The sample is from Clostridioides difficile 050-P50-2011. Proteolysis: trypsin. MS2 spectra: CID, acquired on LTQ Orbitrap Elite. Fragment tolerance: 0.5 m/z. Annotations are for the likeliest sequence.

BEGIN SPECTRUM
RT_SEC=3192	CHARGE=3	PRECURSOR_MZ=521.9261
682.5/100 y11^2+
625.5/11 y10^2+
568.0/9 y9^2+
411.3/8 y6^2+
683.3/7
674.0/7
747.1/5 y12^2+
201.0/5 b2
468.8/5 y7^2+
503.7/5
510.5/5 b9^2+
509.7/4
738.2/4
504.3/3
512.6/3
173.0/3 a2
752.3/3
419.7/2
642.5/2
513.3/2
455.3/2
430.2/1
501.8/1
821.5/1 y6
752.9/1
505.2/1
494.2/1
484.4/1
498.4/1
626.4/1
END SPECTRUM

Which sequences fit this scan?
* AENDVVDFEELKR	99%

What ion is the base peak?
m/z 682.5 is identified as y11^2+, representing the last 11 residues (NDVVDFEELKR), charge 2+.